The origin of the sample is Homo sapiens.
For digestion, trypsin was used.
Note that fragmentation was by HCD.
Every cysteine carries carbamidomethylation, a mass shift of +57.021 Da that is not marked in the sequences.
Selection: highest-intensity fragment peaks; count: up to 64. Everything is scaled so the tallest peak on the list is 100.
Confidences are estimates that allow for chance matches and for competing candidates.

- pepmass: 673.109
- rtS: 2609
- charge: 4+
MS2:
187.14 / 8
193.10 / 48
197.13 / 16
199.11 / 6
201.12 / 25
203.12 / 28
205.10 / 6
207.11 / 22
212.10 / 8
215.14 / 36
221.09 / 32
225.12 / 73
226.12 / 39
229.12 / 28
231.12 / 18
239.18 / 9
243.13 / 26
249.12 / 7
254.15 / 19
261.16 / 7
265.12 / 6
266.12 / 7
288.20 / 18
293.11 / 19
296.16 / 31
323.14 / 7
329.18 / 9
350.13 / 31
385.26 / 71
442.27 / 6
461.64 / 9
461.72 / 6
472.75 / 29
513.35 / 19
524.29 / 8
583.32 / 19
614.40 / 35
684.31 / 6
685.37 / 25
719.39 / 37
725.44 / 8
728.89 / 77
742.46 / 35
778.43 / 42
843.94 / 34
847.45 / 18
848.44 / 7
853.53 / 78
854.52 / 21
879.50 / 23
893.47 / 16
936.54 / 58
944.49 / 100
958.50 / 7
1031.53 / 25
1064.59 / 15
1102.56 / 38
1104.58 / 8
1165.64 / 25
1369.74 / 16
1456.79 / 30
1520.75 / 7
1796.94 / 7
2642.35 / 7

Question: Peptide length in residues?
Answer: The peptide is 25 residues long.

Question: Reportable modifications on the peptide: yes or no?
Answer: No, there is none to report.

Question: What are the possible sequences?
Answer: {"GLITGIGYEVMVSGFTQGHQTKPLR": "99%"}

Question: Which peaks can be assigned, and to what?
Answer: 288.20 [y(2)] | 385.26 [y(3)] | 513.35 [y(4)] | 614.40 [y(5)] | 742.46 [y(6)] | 879.50 [y(7)] | 936.54 [y(8)] | 1064.59 [y(9)] | 1165.64 [y(10)] | 583.32 [y(10)^2+] | 1369.74 [y(12)] | 685.37 [y(12)^2+] | 1456.79 [y(13)] | 728.89 [y(13)^2+] | 778.43 [y(14)^2+] | 843.94 [y(15)^2+] | 893.47 [y(16)^2+] | 442.27 [b(5)] | 725.44 [y(6)-NH3] | 524.29 [y(9)-NH3^2+] | 323.14 [internal-QGH] | 329.18 [internal-TGIG] | 350.13 [internal-GYE]

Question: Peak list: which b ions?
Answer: b5.

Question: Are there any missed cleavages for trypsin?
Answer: Zero missed sites.

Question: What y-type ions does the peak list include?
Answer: y2, y3, y4, y5, y6, y7, y8, y9, y10, y12, y13, y14, y15 and y16.